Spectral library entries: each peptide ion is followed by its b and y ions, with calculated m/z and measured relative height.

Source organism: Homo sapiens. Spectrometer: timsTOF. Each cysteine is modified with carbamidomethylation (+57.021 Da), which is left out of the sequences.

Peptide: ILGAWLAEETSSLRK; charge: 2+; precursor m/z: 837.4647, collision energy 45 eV
- (284.197, 475) b3
- (355.234, 606) b4
- (541.313, 999) b5
- (590.362, 358) y5
- (654.397, 489) b6
- (691.410, 158) y6
- (725.434, 400) b7
- (820.452, 186) y7
- (854.477, 496) b8
- (949.495, 365) y8
- (1020.532, 599) y9
- (1133.616, 214) y10
- (1171.599, 296) b11
- (1319.695, 324) y11
- (1447.754, 427) y13
- (1560.838, 441) y14

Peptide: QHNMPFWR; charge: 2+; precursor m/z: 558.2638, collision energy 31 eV
- (266.125, 992) b2
- (361.198, 400) y2
- (508.267, 407) y3
- (605.319, 999) y4
- (736.360, 481) y5
- (850.403, 696) y6

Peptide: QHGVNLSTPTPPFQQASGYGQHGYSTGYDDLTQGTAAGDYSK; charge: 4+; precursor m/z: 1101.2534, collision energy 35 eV
- (499.233, 999) y10++
- (549.757, 934) y11++
- (569.257, 771) y5
- (640.294, 402) y6
- (663.812, 858) y13++
- (816.910, 825) b15++
- (837.421, 619) b8
- (1035.522, 391) b10
- (1098.506, 293) y11
- (1350.078, 478) y26++
- (1399.650, 510) b27++

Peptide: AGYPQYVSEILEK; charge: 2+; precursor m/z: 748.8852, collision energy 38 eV
- (276.155, 749) y2
- (292.129, 999) b3
- (389.182, 941) b4
- (502.324, 423) y4
- (718.398, 682) y6
- (779.372, 739) b7
- (817.467, 653) y7
- (980.530, 471) y8
- (1108.589, 624) y9
- (1205.641, 413) y10

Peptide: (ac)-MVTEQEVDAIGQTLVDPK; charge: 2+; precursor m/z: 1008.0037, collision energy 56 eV
- (273.127, 524) b2
- (359.193, 512) y3
- (374.174, 382) b3
- (503.217, 604) b4
- (631.276, 358) b5
- (672.393, 500) y6
- (760.318, 62) b6
- (800.451, 259) y7
- (857.473, 999) y8
- (970.557, 142) y9
- (974.414, 166) b8
- (1156.621, 191) y11
- (1255.689, 271) y12

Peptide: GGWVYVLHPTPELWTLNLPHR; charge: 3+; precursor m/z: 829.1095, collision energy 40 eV
- (301.130, 649) b3
- (312.178, 77) y2
- (400.198, 333) b4
- (409.231, 999) y3
- (518.788, 333) y8++
- (522.315, 692) y4
- (563.261, 196) b5
- (636.358, 512) y5
- (662.330, 239) b6
- (725.380, 487) b13++
- (738.902, 692) y12++
- (749.442, 367) y6
- (775.414, 598) b7
- (787.428, 879) y13++
- (850.489, 572) y7
- (855.957, 700) y14++
- (912.473, 478) b8
- (912.499, 555) y15++
- (962.034, 350) y16++
- (1043.565, 854) y17++
- (1110.573, 171) b10
- (1573.849, 77) y13

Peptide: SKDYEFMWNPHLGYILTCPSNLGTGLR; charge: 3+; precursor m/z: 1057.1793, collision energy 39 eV
- (216.134, 159) b2
- (331.161, 203) b3
- (457.756, 180) y9++
- (494.225, 220) b4
- (503.294, 322) y5
- (537.772, 264) y10++
- (588.296, 230) y11++
- (623.267, 291) b5
- (644.838, 78) y12++
- (718.309, 217) b11++
- (730.421, 190) y7
- (770.336, 207) b6
- (774.851, 372) b12++
- (803.361, 213) b13++
- (811.422, 318) y15++
- (817.453, 81) y8
- (884.893, 234) b14++
- (901.376, 139) b7
- (914.505, 999) y9
- (936.493, 152) y17++
- (941.435, 511) b15++
- (985.020, 186) y18++
- (997.977, 254) b16++
- (1042.041, 515) y19++
- (1048.501, 376) b17++
- (1074.536, 112) y10
- (1087.455, 81) b8
- (1128.516, 295) b18++
- (1135.081, 288) y20++
- (1175.584, 112) y11
- (1177.043, 98) b19++
- (1200.601, 149) y21++
- (1201.498, 247) b9
- (1220.559, 244) b20++
- (1274.135, 91) y22++
- (1277.580, 281) b21++
- (1288.668, 366) y12
- (1338.657, 308) y23++
- (1420.188, 200) y24++
- (1477.702, 41) y25++

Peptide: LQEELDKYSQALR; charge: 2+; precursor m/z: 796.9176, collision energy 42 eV
- (574.331, 696) y5
- (728.346, 715) b6
- (737.394, 999) y6
- (865.489, 509) y7
- (980.516, 470) y8
- (1106.536, 705) b9

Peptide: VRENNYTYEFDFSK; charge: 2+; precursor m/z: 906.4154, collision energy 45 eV
- (381.213, 688) y3
- (499.262, 648) b4
- (613.305, 594) b5
- (643.309, 257) y5
- (776.369, 999) b6
- (935.415, 661) y7
- (1040.480, 607) b8
- (1169.522, 648) b9
- (1431.618, 554) b11

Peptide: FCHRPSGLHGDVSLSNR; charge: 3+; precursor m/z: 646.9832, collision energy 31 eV
- (445.165, 782) b3
- (492.746, 650) y9++
- (546.761, 217) b9++
- (575.272, 254) b10++
- (601.266, 999) b4
- (632.786, 452) b11++
- (675.378, 575) y6
- (816.422, 886) y15++
- (955.457, 537) b8

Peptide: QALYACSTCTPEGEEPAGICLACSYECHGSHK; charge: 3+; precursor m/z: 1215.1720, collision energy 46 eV
- (428.225, 999) y4
- (476.250, 999) b4
- (973.919, 639) y17++
- (1131.472, 655) y20++
- (1156.476, 835) b10

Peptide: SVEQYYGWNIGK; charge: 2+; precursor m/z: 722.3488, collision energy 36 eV
- (204.134, 301) y2
- (316.150, 763) b3
- (431.261, 505) y4
- (444.209, 999) b4
- (607.272, 913) b5
- (617.341, 709) y5
- (674.362, 526) y6
- (770.336, 817) b6
- (837.425, 559) y7
- (1000.489, 719) y8

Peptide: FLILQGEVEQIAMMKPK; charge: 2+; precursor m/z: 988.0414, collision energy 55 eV
- (261.160, 999) b2
- (372.261, 411) y3
- (374.244, 609) b3
- (487.328, 354) b4
- (503.301, 262) y4
- (615.386, 64) b5
- (634.341, 333) y5
- (705.379, 475) y6
- (801.451, 482) b7
- (818.463, 177) y7
- (900.519, 227) b8
- (946.521, 269) y8
- (1029.562, 156) b9
- (1075.564, 248) y9
- (1174.632, 425) y10
- (1360.696, 559) y12

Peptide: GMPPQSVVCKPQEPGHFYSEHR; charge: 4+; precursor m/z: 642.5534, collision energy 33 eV
- (312.178, 230) y2
- (419.696, 716) y6++
- (528.253, 601) y4
- (565.262, 999) y9++
- (655.323, 354) b12++
- (691.316, 628) y5
- (693.813, 654) y11++
- (742.339, 946) y12++
- (768.371, 725) b14++
- (838.384, 575) y6
- (886.402, 513) y14++
- (975.443, 336) y7
- (1020.477, 469) b18++
- (1093.016, 716) y18++
- (1129.517, 486) y9
- (1141.542, 265) y19++